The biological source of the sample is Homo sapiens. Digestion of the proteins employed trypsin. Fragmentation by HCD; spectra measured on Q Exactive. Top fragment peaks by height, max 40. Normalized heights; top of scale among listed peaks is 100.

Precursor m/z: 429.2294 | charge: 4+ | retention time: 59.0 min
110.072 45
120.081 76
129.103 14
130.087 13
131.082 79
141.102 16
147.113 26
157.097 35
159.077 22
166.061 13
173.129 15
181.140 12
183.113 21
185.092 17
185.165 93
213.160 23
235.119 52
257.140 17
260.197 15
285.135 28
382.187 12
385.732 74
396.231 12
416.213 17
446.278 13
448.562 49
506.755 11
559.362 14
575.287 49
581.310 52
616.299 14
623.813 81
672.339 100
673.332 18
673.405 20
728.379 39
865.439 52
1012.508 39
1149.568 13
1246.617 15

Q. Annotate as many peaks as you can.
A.
110.072 → imm H
120.081 → imm F
131.082 → SA-CO internal
159.077 → SA internal
181.140 → y1
185.165 → a2
213.160 → b2
235.119 → PH internal
257.140 → HF-CO internal
285.135 → HF internal
382.187 → PHF internal
396.231 → y3
416.213 → y10+++
448.562 → y11+++
506.755 → y8++
575.287 → y9++
581.310 → y5
616.299 → PPHFH internal
623.813 → y10++
672.339 → y11++
728.379 → y6
865.439 → y7
1012.508 → y8
1149.568 → y9
1246.617 → y10

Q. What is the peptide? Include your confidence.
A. VLSAPPHFHFGQTNR[Label:13C(6)] - 0.99

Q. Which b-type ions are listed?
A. b2.

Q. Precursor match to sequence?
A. The m/z calculates to 429.2283, so the error is +2.5 ppm.

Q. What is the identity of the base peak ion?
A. The ion y11++ gives the peak at m/z 672.339; it corresponds to the last 11 residues (PPHFHFGQTNR), charge 2+.